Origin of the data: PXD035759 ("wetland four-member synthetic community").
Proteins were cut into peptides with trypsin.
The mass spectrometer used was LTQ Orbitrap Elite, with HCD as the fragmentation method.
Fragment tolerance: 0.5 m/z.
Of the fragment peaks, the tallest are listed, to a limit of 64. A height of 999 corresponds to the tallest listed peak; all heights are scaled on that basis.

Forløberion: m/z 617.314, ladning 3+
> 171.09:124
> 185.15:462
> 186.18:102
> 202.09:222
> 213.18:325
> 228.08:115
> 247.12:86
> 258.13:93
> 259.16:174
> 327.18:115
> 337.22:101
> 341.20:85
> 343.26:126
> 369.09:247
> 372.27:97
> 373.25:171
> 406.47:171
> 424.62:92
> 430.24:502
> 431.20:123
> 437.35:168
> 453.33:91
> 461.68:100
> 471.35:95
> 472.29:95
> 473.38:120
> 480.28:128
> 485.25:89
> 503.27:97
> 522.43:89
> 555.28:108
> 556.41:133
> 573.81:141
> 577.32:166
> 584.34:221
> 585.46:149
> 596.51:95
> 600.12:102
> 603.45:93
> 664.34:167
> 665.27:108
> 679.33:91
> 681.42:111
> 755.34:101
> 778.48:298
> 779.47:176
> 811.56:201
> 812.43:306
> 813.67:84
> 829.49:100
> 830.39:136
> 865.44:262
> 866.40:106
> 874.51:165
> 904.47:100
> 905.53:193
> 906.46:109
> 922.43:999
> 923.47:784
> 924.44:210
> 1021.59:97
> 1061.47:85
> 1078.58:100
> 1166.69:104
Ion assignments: 922.43 (y9), 430.24 (y4), 185.15 (a2), 213.18 (b2), 778.48 (y7), 865.44 (y8), 584.34 (b6), 779.47 (y7+i), 259.16 (y2-NH3), 373.25 (y3), 664.34 (y6), 577.32 (y5), 431.20 (y4+i), 327.18 (b3), 866.40 (y8+i), 829.49 (b9), 1078.58 (y11), 461.68 (y9^2), 1021.59 (y10), 471.35 (b5), 258.13 (y2-H2O), 1061.47 (y11-NH3)
Best match: LVNSGITSGVGSNSFGPEK
ID confidence: 99%
Also possible: -
Share of listed intensity explained: 45%
Bonds covered: 13 of 18
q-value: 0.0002
Protein: S-layer domain protein (Ccel_2393, B8I5J0)
Protein positions: 48-66
Organism: Ruminiclostridium cellulolyticum